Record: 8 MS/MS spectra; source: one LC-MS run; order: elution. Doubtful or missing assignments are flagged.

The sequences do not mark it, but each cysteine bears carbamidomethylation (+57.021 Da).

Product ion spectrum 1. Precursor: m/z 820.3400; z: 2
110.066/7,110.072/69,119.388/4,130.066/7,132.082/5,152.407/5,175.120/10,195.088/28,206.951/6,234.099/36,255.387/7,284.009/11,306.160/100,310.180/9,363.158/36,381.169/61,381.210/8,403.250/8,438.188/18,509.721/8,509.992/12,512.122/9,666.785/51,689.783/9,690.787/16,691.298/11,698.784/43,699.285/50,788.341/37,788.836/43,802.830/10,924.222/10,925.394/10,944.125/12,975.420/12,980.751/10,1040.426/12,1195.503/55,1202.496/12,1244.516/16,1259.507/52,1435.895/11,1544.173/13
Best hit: GWHGYDNELM[+15.9949]DMR
Confidence in the match: highly likely, 90%
Fragment matches: 110.072 [imm(H)], 175.120 [y1], 195.088 [int HG], 306.160 [y2], 363.158 [b3-H2O], 381.169 [b3], 438.188 [b4], 666.785 [y11-CH4SO++], 689.783 [y11-H2O++], 698.784 [y11++], 699.285 [y11++ isotope], 788.341 [precursor-CH4SO++], 788.836 [precursor-CH4SO++ isotope], 975.420 [y8-CH4SO], 1195.503 [y10-CH4SO], 1202.496 [y9], 1259.507 [y10]

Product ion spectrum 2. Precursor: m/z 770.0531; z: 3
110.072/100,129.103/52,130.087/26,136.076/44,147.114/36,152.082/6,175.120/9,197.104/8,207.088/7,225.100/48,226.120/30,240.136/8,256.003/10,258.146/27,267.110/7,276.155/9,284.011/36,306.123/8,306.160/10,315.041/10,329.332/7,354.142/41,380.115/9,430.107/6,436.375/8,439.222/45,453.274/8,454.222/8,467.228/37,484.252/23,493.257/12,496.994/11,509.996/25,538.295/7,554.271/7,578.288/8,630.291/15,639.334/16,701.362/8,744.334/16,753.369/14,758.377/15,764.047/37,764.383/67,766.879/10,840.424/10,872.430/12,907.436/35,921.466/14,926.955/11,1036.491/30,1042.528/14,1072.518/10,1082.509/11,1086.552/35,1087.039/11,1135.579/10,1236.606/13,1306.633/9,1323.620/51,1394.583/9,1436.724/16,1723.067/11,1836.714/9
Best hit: HSEIYNKLSTVEHMTVYEK
Confidence in the match: almost certain, 99%
Fragment matches: 110.072 [imm(H)], 129.103 [y1-H2O], 130.087 [y1-NH3], 136.076 [imm(Y)], 147.114 [y1], 197.104 [a2], 207.088 [b2-H2O], 225.100 [b2], 258.146 [y2-H2O], 267.110 [int EH], 276.155 [y2], 354.142 [b3], 439.222 [y3], 454.222 [y7++], 467.228 [b4], 484.252 [b8-H2O++], 493.257 [b8++], 538.295 [y4], 578.288 [b10-H2O++], 630.291 [b5], 639.334 [y5], 701.362 [b12++], 744.334 [b6], 764.047 [precursor-H2O+++], 764.383 [precursor-NH3+++], 872.430 [b7], 907.436 [y7], 921.466 [y15++], 926.955 [b16-NH3++], 1036.491 [y8], 1042.528 [y17++], 1072.518 [b18-H2O++], 1236.606 [y10], 1323.620 [y11], 1436.724 [y12]

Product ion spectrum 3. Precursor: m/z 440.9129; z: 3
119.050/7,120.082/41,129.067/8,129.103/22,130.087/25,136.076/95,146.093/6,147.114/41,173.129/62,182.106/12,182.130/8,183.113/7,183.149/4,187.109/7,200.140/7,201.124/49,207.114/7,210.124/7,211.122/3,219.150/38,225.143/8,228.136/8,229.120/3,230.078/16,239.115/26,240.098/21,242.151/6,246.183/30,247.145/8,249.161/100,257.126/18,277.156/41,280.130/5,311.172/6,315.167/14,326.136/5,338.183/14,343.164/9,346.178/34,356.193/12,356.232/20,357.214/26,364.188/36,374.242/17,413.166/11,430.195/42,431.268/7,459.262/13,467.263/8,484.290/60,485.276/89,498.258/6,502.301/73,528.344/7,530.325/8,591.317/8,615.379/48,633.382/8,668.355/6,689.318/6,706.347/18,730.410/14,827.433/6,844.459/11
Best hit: YISLNDLQQVK
Confidence in the match: almost certain, 99%
Fragment matches: 129.103 [y1-H2O], 130.087 [y1-NH3], 136.076 [imm(Y)], 147.114 [y1], 173.129 [int IS-CO], 183.113 [int IS-H2O], 200.140 [int LN-CO], 201.124 [int IS], 228.136 [int LN], 229.120 [int DL], 230.078 [int ND], 242.151 [int LQ], 246.183 [y2], 249.161 [a2], 257.126 [int QQ], 277.156 [b2], 315.167 [int SLN], 343.164 [int LND], 346.178 [b3-H2O], 356.193 [int QQV], 356.232 [y3-H2O], 357.214 [y3-NH3], 364.188 [b3], 374.242 [y3], 430.195 [int SLND], 459.262 [b4-H2O], 484.290 [y4-H2O], 485.276 [y4-NH3], 502.301 [y4], 591.317 [b5], 689.318 [b6-NH3], 706.347 [b6], 730.410 [y6], 827.433 [y7-NH3], 844.459 [y7]

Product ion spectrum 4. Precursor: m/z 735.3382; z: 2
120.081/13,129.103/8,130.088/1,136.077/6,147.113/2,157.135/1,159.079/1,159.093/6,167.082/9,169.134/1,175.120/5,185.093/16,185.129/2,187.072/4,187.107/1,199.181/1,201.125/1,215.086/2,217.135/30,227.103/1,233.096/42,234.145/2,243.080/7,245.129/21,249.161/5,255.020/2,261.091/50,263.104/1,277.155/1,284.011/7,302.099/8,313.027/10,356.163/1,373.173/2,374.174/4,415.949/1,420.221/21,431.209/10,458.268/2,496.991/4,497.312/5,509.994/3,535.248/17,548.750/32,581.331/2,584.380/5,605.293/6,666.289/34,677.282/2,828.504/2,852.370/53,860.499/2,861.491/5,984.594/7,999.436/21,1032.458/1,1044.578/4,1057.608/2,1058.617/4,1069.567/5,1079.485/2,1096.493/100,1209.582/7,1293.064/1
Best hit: EMLPFWMN[+0.9840]STGR
Confidence in the match: almost certain, 99%
Fragment matches: 120.081 [imm(F)], 159.093 [imm(W)], 175.120 [y1], 217.135 [int PF-CO], 233.096 [a2], 243.080 [b2-H2O], 245.129 [int PF], 261.091 [b2], 356.163 [b3-H2O], 374.174 [b3], 420.221 [y4], 431.209 [int PFW], 535.248 [y5], 548.750 [y9++], 605.293 [y10++], 666.289 [y6], 677.282 [int PFWMN[+0.9840]], 852.370 [y7], 999.436 [y8], 1096.493 [y9], 1209.582 [y10]

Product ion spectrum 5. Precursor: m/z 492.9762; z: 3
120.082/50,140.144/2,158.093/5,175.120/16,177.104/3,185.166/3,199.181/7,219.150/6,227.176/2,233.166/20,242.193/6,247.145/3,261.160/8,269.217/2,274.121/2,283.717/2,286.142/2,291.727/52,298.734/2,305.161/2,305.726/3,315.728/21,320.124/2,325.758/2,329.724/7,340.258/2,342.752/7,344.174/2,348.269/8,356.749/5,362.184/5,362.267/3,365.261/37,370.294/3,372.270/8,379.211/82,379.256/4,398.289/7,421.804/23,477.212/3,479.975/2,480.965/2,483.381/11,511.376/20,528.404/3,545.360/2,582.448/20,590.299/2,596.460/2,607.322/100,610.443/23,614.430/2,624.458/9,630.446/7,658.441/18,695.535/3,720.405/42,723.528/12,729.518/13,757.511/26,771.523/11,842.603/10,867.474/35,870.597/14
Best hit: RKLLVFLLDGFR
Confidence in the match: almost certain, 99%
Fragment matches: 120.082 [imm(F)], 158.093 [y1-NH3], 175.120 [y1], 199.181 [int LL-CO], 219.150 [int VF-CO], 227.176 [int LL], 233.166 [int FL-CO], 247.145 [int VF], 261.160 [int FL], 286.142 [int LDG], 305.161 [y2-NH3], 305.726 [b5++], 320.124 [int DGF], 362.184 [y3-NH3], 370.294 [a3], 379.211 [y3], 379.256 [b6++], 398.289 [b3], 477.212 [y4-NH3], 483.381 [a4], 511.376 [b4], 582.448 [a5], 590.299 [y5-NH3], 607.322 [y5], 610.443 [b5], 720.405 [y6], 729.518 [a6], 757.511 [b6], 842.603 [a7], 867.474 [y7], 870.597 [b7]

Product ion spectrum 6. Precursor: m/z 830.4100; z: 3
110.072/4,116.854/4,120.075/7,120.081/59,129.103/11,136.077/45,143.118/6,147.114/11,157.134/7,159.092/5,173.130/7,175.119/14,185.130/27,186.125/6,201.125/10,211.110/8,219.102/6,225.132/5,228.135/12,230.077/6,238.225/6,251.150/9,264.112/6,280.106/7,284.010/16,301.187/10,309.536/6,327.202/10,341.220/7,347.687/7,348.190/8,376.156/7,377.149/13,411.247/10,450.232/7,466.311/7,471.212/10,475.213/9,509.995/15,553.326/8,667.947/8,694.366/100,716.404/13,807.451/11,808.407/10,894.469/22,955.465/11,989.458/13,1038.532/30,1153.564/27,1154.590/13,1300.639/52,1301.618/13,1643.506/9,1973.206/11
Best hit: LALN[+0.9840]VMADNFVFDGSSLPADVHR
Confidence in the match: more likely than not, 80%
Other possibilities: LALNVMADNFVFDGSSLPADVHR selected as M+1 [less likely, 5%]
A deamidated peptide is hard to tell from a heavier isotope of the unmodified one.
Fragment matches, assuming the first: 110.072 [imm(H)], 120.081 [imm(F)], 157.134 [a2], 173.130 [int SL-CO], 175.119 [y1], 185.130 [b2], 201.125 [int SL], 230.077 [int DN], 347.687 [y6++], 377.149 [int DNF], 411.247 [y3], 694.366 [y6], 807.451 [y7], 894.469 [y8], 989.458 [y18++], 1038.532 [y10], 1153.564 [y11], 1300.639 [y12]

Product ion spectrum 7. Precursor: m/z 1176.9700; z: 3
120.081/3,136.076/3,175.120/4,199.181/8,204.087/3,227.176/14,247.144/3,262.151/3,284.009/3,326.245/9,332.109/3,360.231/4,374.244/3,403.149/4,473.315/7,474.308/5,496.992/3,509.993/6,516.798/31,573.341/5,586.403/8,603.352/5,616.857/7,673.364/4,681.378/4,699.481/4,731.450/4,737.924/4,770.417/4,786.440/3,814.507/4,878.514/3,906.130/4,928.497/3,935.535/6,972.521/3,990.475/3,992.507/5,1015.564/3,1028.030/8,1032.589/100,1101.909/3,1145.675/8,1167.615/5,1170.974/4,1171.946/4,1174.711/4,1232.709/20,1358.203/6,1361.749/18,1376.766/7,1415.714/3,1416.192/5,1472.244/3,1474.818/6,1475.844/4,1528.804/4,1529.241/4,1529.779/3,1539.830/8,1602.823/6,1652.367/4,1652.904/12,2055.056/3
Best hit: LLVFLLDGFRSDYISDEALESLPGFKEIVSR
Confidence in the match: almost certain, 99%
Fragment matches: 120.081 [imm(F)], 136.076 [imm(Y)], 175.120 [y1], 199.181 [a2], 227.176 [b2], 247.144 [int VF], 262.151 [y2], 326.245 [b3], 332.109 [int SDE], 360.231 [int LVF], 374.244 [int FLL], 403.149 [int SDEA], 473.315 [b4], 474.308 [y4], 516.798 [y9++], 573.341 [y10++], 586.403 [b5], 603.352 [y5], 616.857 [y11++], 681.378 [y12++], 699.481 [b6], 731.450 [y6], 737.924 [y13++], 770.417 [b13++], 814.507 [b7], 878.514 [y7], 935.535 [y8], 992.507 [b17++], 1015.564 [y9-NH3], 1028.030 [b18++], 1032.589 [y9], 1145.675 [y10], 1170.974 [precursor-H2O+++], 1174.711 [b10], 1232.709 [y11], 1358.203 [y24++], 1361.749 [y12], 1376.766 [b12], 1415.714 [y25++], 1472.244 [y26++], 1474.818 [y13], 1528.804 [y27++], 1539.830 [b13], 1652.904 [b14], 2055.056 [b18]

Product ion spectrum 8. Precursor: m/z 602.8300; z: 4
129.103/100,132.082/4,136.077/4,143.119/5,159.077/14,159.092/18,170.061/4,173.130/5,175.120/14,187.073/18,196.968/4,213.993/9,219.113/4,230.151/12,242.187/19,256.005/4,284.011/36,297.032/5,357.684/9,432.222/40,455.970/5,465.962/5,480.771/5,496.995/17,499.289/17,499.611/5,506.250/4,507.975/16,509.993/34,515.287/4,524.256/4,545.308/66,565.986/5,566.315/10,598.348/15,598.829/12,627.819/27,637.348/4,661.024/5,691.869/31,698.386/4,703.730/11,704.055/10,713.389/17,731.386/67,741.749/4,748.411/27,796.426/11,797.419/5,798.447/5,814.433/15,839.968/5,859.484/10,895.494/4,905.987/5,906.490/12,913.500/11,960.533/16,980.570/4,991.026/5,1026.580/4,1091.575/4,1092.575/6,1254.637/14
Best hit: DALKAVDTVLKYMTKWIQER
Confidence in the match: highly likely, 90%
Fragment matches: 136.077 [imm(Y)], 159.077 [a2], 159.092 [imm(W)], 175.120 [y1], 187.073 [b2], 230.151 [int TK], 242.187 [int LK], 357.684 [y5-NH3++], 432.222 [y3], 480.771 [y7++], 499.289 [b5], 524.256 [int KYMT], 545.308 [y4], 565.986 [y13+++], 598.348 [b6], 627.819 [y9++], 637.348 [y15+++], 661.024 [y16+++], 691.869 [y10++], 703.730 [y17+++], 713.389 [b7], 731.386 [y5], 748.411 [y11++], 796.426 [b8-H2O], 797.419 [b8-NH3], 814.433 [b8], 839.968 [y13-NH3++], 859.484 [y6], 895.494 [b9-H2O], 905.987 [y14++], 913.500 [b9], 960.533 [y7], 991.026 [y16++], 1026.580 [b10], 1091.575 [y8], 1254.637 [y9]

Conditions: Source species: Homo sapiens. The protease here was trypsin. Fragmentation | HCD.